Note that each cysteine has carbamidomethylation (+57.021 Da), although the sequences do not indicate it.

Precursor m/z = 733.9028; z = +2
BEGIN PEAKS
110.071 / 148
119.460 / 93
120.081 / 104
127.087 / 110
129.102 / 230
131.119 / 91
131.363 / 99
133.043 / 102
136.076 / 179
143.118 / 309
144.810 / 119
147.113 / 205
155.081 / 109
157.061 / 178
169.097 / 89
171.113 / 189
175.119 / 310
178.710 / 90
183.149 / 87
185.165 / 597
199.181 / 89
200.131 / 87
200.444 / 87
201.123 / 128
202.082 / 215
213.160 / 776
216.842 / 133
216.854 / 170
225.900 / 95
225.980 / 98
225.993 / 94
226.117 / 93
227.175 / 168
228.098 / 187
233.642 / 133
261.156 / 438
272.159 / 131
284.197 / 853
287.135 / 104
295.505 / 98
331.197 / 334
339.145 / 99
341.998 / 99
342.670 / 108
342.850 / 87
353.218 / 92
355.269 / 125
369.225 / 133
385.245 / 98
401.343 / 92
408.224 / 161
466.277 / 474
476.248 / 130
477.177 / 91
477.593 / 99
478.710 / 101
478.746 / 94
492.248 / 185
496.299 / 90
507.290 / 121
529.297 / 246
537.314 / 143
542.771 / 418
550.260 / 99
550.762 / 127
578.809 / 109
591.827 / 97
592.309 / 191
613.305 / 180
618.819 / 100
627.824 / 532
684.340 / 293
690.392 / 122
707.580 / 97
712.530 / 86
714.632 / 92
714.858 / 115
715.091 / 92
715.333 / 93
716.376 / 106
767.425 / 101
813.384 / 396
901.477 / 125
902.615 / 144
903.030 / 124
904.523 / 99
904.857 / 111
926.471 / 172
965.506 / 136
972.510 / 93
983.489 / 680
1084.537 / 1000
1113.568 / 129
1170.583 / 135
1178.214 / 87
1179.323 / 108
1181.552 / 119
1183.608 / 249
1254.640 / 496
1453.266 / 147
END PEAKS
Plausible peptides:
  LVAVTGLEAHETAR	99%
Monoisotopic mass: 1465.7889 Da
Precursor mass error: +1.5 ppm
Matched intensity: 46%
Bond coverage: 10 of 13
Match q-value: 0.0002
Source protein: Alanine--tRNA ligase (ALA1, A0A0F7SI79)
Location: 758-771
Neutral mass: 1465.791 Da
Peak annotations:
175.119	y1 +R
476.248	y4 +ETA
613.305	y5 +H
684.340	y6 +A
813.384	y7 +E
926.471	y8 +L
983.489	y9 +G
492.248	y9++
1084.537	y10 +T
542.771	y10++
1183.608	y11 +V
592.309	y11++
1254.640	y12 +A
627.824	y12++
213.160	b2 +LV
284.197	b3 +A
618.819	y12-H2O++
185.165	a2
143.118	int VA-CO
171.113	int VA
201.123	int VT
272.159	int AVT
110.071	imm(H)

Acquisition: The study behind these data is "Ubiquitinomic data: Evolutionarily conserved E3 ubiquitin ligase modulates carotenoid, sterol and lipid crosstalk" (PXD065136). Origin (species): Phaffia rhodozyma. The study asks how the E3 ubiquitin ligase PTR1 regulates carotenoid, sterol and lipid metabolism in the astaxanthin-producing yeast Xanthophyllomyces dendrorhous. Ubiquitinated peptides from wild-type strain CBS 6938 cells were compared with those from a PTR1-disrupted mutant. Sample details: strain: CBS 6938; genotype: wild type; material: cells; time: 12 h culture; extract: K-ε-GG ubiquitin remnant peptide enrichment. Digestion was done with trypsin. How were the spectra acquired? On Q Exactive HF-X, using HCD.